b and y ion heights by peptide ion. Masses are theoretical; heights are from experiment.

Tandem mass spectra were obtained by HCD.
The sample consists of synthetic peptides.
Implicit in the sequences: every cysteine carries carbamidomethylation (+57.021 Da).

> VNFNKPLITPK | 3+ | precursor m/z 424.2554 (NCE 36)
147.113 270 "y_1" | 214.119 130 "b_2" | 244.166 999 "y_2" | 334.721 30 "y_6(2+)" | 345.213 350 "y_3" | 455.790 10 "y_8(2+)" | 458.297 80 "y_4" | 571.381 60 "y_5"
668.434 440 "y_6" | 796.529 50 "y_7" | 910.572 50 "y_8"

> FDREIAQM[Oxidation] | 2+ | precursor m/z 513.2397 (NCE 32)
166.053 999 "y_1" | 263.103 20 "b_2" | 294.112 60 "y_2" | 365.149 40 "y_3" | 419.204 70 "b_3" | 548.246 280 "b_4" | 661.330 430 "b_5" | 732.367 639 "b_6"
763.377 30 "y_6" | 860.426 500 "b_7" | 878.404 20 "y_7"

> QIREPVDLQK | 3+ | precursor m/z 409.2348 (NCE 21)
147.113 69 "y_1" | 275.171 69 "y_2" | 312.677 69 "b_5(2+)" | 350.205 69 "y_6(2+)" | 388.255 172 "y_3" | 492.777 172 "y_8(2+)" | 503.282 999 "y_4" | 527.294 69 "b_4"
549.319 103 "y_9(2+)" | 602.351 103 "y_5" | 699.404 69 "y_6"

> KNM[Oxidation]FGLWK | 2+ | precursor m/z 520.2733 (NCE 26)
147.113 571 "y_1" | 243.145 55 "b_2" | 333.192 439 "y_2" | 390.181 44 "b_3" | 446.276 44 "y_3" | 447.221 22 "b_7(2+)" | 456.226 55 "y_7(2+)" | 503.298 110 "y_4"
537.249 44 "b_4" | 594.270 33 "b_5" | 650.366 165 "y_5" | 707.354 472 "b_6" | 797.401 219 "y_6" | 893.434 406 "b_7" | 911.444 999 "y_7"

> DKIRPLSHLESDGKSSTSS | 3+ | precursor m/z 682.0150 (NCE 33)
106.050 172 "y_1" | 193.082 276 "y_2" | 244.129 69 "b_2" | 294.130 34 "y_3" | 474.275 999 "b_8(2+)" | 513.314 207 "b_4" | 530.817 655 "b_9(2+)" | 595.338 586 "b_10(2+)"
617.781 69 "y_12(2+)" | 638.854 172 "b_11(2+)" | 653.310 241 "y_7" | 696.367 241 "b_12(2+)" | 724.878 241 "b_13(2+)" | 768.337 103 "y_8" | 788.926 172 "b_14(2+)" | 810.483 207 "b_7"
832.442 172 "b_15(2+)" | 844.416 69 "y_16(2+)" | 855.369 344 "y_9" | 875.958 69 "b_16(2+)" | 900.958 69 "y_17(2+)" | 926.482 69 "b_17(2+)" | 947.542 310 "b_8" | 984.412 344 "y_10"
1097.496 138 "y_11"

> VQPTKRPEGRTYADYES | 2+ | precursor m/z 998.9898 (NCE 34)
228.134 130 "b_2" | 575.328 20 "b_10(2+)" | 625.852 10 "b_11(2+)" | 710.431 50 "b_6" | 742.902 30 "b_13(2+)" | 786.376 20 "y_13(2+)" | 800.416 999 "b_14(2+)" | 881.947 20 "b_15(2+)"
885.426 100 "y_15(2+)" | 936.526 70 "b_8" | 946.469 190 "b_16(2+)" | 949.456 10 "y_16(2+)" | 1061.453 80 "y_9" | 1287.549 100 "y_11"

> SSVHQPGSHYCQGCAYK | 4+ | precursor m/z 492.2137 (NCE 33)
147.113 410 "y_1" | 175.071 250 "b_2" | 270.132 50 "b_5(2+)" | 271.126 20 "y_4(2+)" | 310.176 300 "y_2" | 381.213 210 "y_3" | 411.199 170 "b_4" | 444.182 20 "y_11(3+)"
459.215 70 "b_9(2+)" | 476.533 80 "y_12(3+)" | 525.213 30 "y_8(2+)" | 539.257 150 "b_5" | 540.747 60 "b_10(2+)" | 541.244 200 "y_4" | 564.905 440 "y_14(3+)" | 593.742 110 "y_9(2+)"
597.928 110 "y_15(3+)" | 598.265 509 "y_5" | 620.762 130 "b_11(2+)" | 626.939 180 "y_16(3+)" | 637.258 40 "y_10(2+)" | 665.769 150 "y_11(2+)" | 713.302 50 "b_13(2+)" | 714.295 999 "y_12(2+)"
726.324 110 "y_6" | 778.324 50 "y_13(2+)" | 780.363 30 "b_8" | 846.854 60 "y_14(2+)" | 886.355 250 "y_7" | 1049.418 200 "y_8" | 1427.583 60 "y_12"

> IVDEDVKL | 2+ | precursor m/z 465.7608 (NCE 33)
132.102 40 "y_1" | 213.160 360 "b_2" | 260.197 999 "y_2" | 328.187 50 "b_3" | 359.265 360 "y_3" | 474.292 130 "y_4" | 572.256 50 "b_5" | 603.335 180 "y_5"
718.362 899 "y_6" | 799.420 40 "b_7" | 817.430 539 "y_7"

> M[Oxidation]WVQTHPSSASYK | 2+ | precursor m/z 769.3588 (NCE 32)
147.113 160 "y_1" | 310.176 130 "y_2" | 334.122 460 "b_2" | 397.208 100 "y_3" | 433.190 500 "b_3" | 468.245 30 "y_4" | 553.267 50 "y_10(2+)" | 555.277 80 "y_5"
561.249 30 "b_4" | 602.801 140 "y_11(2+)" | 642.309 90 "y_6" | 662.297 40 "b_5" | 695.841 40 "y_12(2+)" | 739.362 999 "y_7" | 799.356 90 "b_6" | 876.421 240 "y_8"
977.469 270 "y_9" | 1070.472 40 "b_9" | 1105.527 340 "y_10" | 1204.596 330 "y_11" | 1228.542 30 "b_11" | 1390.675 40 "y_12"

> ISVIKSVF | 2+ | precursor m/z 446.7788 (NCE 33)
166.086 709 "y_1" | 201.123 619 "b_2" | 265.155 70 "y_2" | 297.186 150 "y_5(2+)" | 300.192 280 "b_3" | 480.282 999 "y_4" | 593.366 589 "y_5" | 628.403 80 "b_6"
692.434 260 "y_6" | 779.466 500 "y_7"

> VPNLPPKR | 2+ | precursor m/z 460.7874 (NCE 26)
175.119 70 "y_1" | 197.128 60 "b_2" | 249.163 10 "y_4(2+)" | 311.171 50 "b_3" | 362.727 40 "y_6(2+)" | 400.267 10 "y_3" | 411.253 999 "y_7(2+)" | 424.255 90 "b_4"
497.319 410 "y_4" | 610.404 60 "y_5" | 724.446 200 "y_6" | 821.499 60 "y_7"

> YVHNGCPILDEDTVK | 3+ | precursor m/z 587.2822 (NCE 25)
147.113 20 "y_1" | 347.229 20 "y_3" | 366.150 70 "b_6(2+)" | 400.198 20 "b_3" | 410.208 80 "y_7(2+)" | 414.677 280 "b_7(2+)" | 471.219 160 "b_8(2+)" | 515.277 280 "y_9(2+)"
527.761 40 "b_9(2+)" | 571.262 20 "b_5" | 591.298 90 "y_5" | 706.325 500 "y_6" | 731.293 470 "b_6" | 749.354 20 "y_13(2+)" | 819.409 999 "y_7" | 828.346 20 "b_7"
932.494 60 "y_8" | 941.430 170 "b_8" | 1029.546 80 "y_9"

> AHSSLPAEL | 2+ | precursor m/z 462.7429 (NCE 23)
132.102 699 "y_1" | 209.103 60 "b_2" | 261.145 150 "y_2" | 296.135 40 "b_3" | 297.156 420 "b_6(2+)" | 332.182 30 "y_3" | 332.674 160 "b_7(2+)" | 397.196 340 "b_8(2+)"
429.234 290 "y_4" | 496.251 949 "b_5" | 593.304 80 "b_6" | 664.341 939 "b_7" | 793.384 999 "b_8"

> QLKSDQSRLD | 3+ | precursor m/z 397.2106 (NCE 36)
134.045 200 "y_1" | 242.150 20 "b_2" | 247.129 120 "y_2" | 403.230 260 "y_3" | 457.277 40 "b_4" | 472.251 60 "b_8(2+)" | 474.741 20 "y_8(2+)" | 490.262 999 "y_4"
572.304 130 "b_5" | 618.321 340 "y_5" | 733.348 120 "y_6" | 820.380 410 "y_7" | 948.474 20 "y_8"